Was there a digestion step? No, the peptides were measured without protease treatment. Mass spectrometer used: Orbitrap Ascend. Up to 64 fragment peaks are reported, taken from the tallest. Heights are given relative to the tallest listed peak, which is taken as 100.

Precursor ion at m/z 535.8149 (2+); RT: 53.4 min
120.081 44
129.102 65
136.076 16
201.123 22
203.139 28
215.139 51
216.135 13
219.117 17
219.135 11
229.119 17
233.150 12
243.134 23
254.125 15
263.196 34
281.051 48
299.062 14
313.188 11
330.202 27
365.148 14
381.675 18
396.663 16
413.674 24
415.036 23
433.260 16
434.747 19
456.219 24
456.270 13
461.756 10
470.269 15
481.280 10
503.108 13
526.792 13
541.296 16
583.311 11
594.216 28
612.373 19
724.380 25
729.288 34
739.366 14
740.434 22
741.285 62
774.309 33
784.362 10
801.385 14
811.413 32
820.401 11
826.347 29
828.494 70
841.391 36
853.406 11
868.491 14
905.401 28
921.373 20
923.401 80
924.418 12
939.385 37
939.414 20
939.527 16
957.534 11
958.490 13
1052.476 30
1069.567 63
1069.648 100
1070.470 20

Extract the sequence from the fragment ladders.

A precursor at m/z 535.8149 with charge 2+ means a neutral mass of 1069.615 Da.

y-ion ladder, read starting at the C-terminus, from H2O plus a proton (19.018):
y2 203.139: +184.121 = a gap that fits A + L/I (order open)
y ion 828.494: +625.355 = a gap, left open
y ion 957.534: +129.040 = E
Last y -> MH+ (whole peptide): 113.09 = L/I

Beginning at a proton (1.007), read the b ions from the N-terminus:
b2 243.134: +242.127 = a gap that fits E + L/I, or K + N (order open)
b ion 612.373: +369.239 = a gap, left open
b ion 740.434: +128.061 = Q
b ion 868.491: +128.057 = Q
b ion 939.527: +71.036 = A
Mass difference, last b ion to MH+ minus H2O: 113.08 = L/I

Combined: LE<gap 369.239>QQAL. These steps give only the mass of each gap. Leu and Ile weigh the same, so both are written L.

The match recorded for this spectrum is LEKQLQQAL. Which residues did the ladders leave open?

369.239 = KQL (calculated 369.238)
Calculated mass 1069.613 Da; observed 1069.615 Da.

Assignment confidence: 0.99
Explained peaks: 203.14 = y(2), 215.14 = a(2), 243.13 = b(2), 313.19 = y(3)-18, 434.75 = b(7)(2+), 461.76 = b(8)-17(2+), 470.27 = b(8)(2+), 481.28 = b(4)-18, 612.37 = b(5), 740.43 = b(6), 828.49 = y(7), 868.49 = b(7), 939.53 = b(8), 957.53 = y(8)